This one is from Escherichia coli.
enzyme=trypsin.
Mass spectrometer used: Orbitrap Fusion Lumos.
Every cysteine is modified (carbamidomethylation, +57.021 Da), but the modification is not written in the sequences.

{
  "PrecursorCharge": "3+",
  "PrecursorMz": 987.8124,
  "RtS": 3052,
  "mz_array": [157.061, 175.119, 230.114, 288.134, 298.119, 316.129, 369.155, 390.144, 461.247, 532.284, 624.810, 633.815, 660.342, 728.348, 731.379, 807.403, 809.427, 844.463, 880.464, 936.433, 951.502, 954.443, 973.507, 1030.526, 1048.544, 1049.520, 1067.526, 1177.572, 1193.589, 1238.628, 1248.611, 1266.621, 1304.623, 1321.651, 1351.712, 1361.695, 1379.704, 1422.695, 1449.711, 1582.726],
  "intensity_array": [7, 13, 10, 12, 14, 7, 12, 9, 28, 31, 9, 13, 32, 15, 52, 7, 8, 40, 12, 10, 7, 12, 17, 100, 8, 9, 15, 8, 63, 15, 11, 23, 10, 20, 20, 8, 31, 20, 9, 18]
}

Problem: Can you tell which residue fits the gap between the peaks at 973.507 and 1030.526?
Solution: The spacing of 57.019 matches glycine (G), whose residue mass is 57.021.

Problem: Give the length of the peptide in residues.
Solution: Length: 26 residues.

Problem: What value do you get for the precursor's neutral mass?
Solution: 2960.415 Da. Working: subtract the proton mass 1.00728 from the m/z, then multiply by 3.

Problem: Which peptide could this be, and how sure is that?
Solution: EWAANRPELQALCTQYGELAQAGTQR
Estimated confidence: 99%

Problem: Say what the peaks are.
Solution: 175.12 y1+, 230.11 TQ internal, 288.13 a2+, 298.12 b2-H2O+, 316.13 b2+, 369.16 b3-H2O+, 390.14 CTQ internal, 461.25 y4+, 532.28 y5+, 624.81 b11-H2O++, 633.82 b11++, 660.34 y6+, 728.35 b6+, 731.38 y7+, 844.46 y8+, 936.43 b8-H2O+, 954.44 b8+, 973.51 y9+, 1030.53 y10+, 1049.52 b9-H2O+, 1067.53 b9+, 1177.57 b10-H2O+, 1193.59 y11+, 1238.63 a11+, 1248.61 b11-H2O+, 1266.62 b11+, 1304.62 y12-NH3+, 1321.65 y12+, 1351.71 a12+, 1361.70 b12-H2O+, 1379.70 b12+, 1422.70 y13+, 1582.73 y14+